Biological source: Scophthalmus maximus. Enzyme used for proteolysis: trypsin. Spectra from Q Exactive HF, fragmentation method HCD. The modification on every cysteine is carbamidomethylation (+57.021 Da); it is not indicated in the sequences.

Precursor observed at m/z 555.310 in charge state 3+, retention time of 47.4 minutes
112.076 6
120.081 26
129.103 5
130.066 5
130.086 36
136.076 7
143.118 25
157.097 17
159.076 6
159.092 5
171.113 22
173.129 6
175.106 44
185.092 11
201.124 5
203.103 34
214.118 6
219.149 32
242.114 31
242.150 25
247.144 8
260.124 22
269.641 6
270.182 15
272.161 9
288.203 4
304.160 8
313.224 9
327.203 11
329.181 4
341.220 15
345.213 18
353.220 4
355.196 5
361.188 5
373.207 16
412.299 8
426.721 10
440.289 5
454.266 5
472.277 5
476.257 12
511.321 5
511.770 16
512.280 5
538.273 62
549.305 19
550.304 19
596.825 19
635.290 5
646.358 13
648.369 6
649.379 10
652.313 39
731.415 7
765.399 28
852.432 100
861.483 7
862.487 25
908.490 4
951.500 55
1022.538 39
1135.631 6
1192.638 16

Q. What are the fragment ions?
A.
* 304.160 = y(2) +ER
* 538.273 = y(4) +PH
* 269.641 = y(4)++
* 652.313 = y(5) +N
* 765.399 = y(6) +L
* 852.432 = y(7) +S
* 426.721 = y(7)++
* 951.500 = y(8) +V
* 476.257 = y(8)++
* 1022.538 = y(9) +A
* 511.770 = y(9)++
* 1135.631 = y(10) +L
* 1192.638 = y(11) +G
* 596.825 = y(11)++
* 646.358 = y(12)++ +V
* 731.415 = y(14)++ +GL
* 203.103 = b(2) +TT
* 260.124 = b(3) +G
* 373.207 = b(4) +L
* 472.277 = b(5) +V
* 635.290 = y(5)-NH3
* 185.092 = b(2)-H2O
* 242.114 = b(3)-H2O
* 355.196 = b(4)-H2O
* 454.266 = b(5)-H2O
* 175.106 = a(2)
* 345.213 = a(4)
* 549.305 = parent-H2O+++
* 129.103 = int. VG-CO
* 143.118 = int. GL-CO
* 157.097 = int. VG
* 159.076 = int. TG
* 171.113 = int. GL
* 173.129 = int. SL-CO
* 201.124 = int. SL
* 242.150 = int. GLA
* 270.182 = int. GLV
* 272.161 = int. TGL
* 327.203 = int. GLVG
* 341.220 = int. VGLA

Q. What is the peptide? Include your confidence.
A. TTGLVGLAVSLNPHER (99%)

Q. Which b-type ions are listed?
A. b2, b3, b4 and b5.

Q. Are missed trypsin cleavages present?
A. No missed cleavages.

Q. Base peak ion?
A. Assignment for m/z 852.432: y(7), i.e. the last 7 residues (SLNPHER), charge 1+.